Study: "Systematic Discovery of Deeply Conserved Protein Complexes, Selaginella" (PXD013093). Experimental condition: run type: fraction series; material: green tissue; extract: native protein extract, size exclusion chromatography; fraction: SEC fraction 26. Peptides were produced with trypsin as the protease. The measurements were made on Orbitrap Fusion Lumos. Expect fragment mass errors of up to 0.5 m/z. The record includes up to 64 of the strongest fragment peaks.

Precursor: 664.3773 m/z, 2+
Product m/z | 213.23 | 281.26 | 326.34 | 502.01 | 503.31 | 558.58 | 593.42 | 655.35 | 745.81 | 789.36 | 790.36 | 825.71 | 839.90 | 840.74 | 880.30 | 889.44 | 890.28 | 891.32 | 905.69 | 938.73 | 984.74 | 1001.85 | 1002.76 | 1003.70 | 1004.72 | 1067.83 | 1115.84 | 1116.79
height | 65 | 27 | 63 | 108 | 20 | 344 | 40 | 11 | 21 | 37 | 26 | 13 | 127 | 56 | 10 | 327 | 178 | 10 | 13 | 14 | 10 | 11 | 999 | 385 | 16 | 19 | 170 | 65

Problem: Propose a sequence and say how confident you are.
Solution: IVIPDSTVLENK, probability 0.99

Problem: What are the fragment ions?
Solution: 1002.76 = y9+, 502.01 = y9++, 1115.84 = y10+, 558.58 = y10++, 213.23 = b2+, 326.34 = b3+, 825.71 = b8+, 938.73 = b9+, 1067.83 = b10+, 1003.70 = y9+ isotope, 1116.79 = y10+ isotope

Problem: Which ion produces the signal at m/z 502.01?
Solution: m/z 502.01: y9++, the last 9 residues (PDSTVLENK), charge 2+.

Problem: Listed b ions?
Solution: b2, b3, b8, b9 and b10.